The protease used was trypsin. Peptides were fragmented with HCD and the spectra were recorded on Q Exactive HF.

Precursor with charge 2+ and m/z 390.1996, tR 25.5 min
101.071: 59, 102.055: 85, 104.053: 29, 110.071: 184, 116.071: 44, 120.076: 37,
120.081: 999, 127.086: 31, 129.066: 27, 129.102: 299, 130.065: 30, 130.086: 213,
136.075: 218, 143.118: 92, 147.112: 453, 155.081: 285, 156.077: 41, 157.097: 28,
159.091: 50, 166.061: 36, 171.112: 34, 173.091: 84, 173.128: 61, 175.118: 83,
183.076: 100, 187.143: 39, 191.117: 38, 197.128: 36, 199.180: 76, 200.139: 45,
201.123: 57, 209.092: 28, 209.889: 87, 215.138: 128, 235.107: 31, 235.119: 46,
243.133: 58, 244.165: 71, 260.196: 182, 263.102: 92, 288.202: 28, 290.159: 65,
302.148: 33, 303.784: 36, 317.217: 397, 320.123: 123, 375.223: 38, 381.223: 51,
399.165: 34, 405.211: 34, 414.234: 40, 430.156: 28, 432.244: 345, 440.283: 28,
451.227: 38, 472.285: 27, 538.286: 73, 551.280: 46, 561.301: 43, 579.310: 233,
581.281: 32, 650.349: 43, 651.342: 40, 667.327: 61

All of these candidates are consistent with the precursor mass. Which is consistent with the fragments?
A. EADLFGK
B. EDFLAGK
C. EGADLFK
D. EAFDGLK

Answer: D

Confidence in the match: 99%
Peak assignments: 102.055 -> a1 | 120.081 -> Imm-F | 129.102 -> y1-H2O | 130.086 -> y1-NH3 | 143.118 -> int. GL-CO | 147.112 -> y1 | 171.112 -> int. GL | 173.091 -> a2 | 183.076 -> b2-H2O | 235.107 -> int. FD-CO | 260.196 -> y2 | 263.102 -> int. FD | 290.159 -> y5++ | 317.217 -> y3 | 320.123 -> int. FDG | 414.234 -> y4-H2O | 432.244 -> y4 | 561.301 -> y5-H2O | 579.310 -> y5 | 650.349 -> y6